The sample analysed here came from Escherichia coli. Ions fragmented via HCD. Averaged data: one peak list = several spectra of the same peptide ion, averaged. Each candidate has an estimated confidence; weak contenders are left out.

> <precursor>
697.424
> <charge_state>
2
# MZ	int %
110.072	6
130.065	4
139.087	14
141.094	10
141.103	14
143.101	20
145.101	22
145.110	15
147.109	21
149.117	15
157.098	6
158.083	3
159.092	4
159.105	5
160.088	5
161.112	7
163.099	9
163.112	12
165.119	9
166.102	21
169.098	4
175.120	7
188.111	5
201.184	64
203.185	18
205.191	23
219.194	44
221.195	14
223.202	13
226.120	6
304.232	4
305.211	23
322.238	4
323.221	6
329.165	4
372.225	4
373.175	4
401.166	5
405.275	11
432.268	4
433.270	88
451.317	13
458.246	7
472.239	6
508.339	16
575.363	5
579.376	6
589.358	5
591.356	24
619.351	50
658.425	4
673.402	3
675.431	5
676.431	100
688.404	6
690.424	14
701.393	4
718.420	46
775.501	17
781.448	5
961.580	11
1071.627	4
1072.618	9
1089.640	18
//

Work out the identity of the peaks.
[(141.103, "internal PA-CO"), (159.092, "imm W"), (169.098, "internal PA"), (226.120, "internal PAG"), (305.211, "tag ion"), (405.275, "a1+"), (433.270, "b1+"), (451.317, "y1+"), (508.339, "y2+"), (579.376, "y3+"), (591.356, "a2+"), (619.351, "b2+"), (658.425, "y4-H2O+"), (676.431, "y4+"), (690.424, "a3+"), (701.393, "b3-NH3+"), (718.420, "b3+"), (775.501, "y5+"), (961.580, "y6+")]

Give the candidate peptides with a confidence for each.
[iTRAQ8plex]-QWVPAGK[iTRAQ8plex] 99%

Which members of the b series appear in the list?
b1, b2 and b3.

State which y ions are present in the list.
y1, y2, y3, y4, y5 and y6.

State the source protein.
Oligoribonuclease (orn, P0A784), residues 95 to 101.

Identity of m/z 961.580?
Peak m/z 961.580 -> y6+: the last 6 residues (WVPAGK), charge 1+.